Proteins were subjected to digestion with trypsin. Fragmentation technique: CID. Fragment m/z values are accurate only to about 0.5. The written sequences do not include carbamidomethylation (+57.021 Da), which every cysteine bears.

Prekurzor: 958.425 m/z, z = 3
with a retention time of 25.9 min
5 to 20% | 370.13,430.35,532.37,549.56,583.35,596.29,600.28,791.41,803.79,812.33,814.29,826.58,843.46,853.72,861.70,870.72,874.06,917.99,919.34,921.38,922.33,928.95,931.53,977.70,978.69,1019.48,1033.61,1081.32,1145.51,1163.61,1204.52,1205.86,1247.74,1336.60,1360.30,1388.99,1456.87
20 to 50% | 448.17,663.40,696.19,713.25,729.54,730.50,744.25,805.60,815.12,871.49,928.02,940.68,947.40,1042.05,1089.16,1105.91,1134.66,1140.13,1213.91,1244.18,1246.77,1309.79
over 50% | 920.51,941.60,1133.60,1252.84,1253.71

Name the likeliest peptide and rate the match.
PGTNPETCSHCGGSGQLNVEQNTPFGK (prob. 99%)

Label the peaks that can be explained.
- 448.17: y4
- 663.40: y6
- 791.41: y7
- 920.51: y8
- 1019.48: y9
- 1133.60: y10
- 1246.77: y11
- 1089.16: y20++
- 1252.84: y23++
- 1309.79: y24++
- 1360.30: y25++
- 1388.99: y26++
- 370.13: b4
- 596.29: b6
- 814.29: b16++
- 928.02: b18++
- 977.70: b19++
- 1042.05: b20++
- 1105.91: b21++
- 1213.91: b23++
- 1204.52: y22++ or b23-H2O++
- 921.38: y8 isotope
- 1134.66: y10 isotope
- 1247.74: y11 isotope

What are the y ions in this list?
y4, y6, y7, y8, y9, y10, y11, y20, y23, y24, y25 and y26.

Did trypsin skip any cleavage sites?
No site was missed.

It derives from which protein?
Chaperone protein DnaJ (dnaJ, P17631), residues 155 to 181.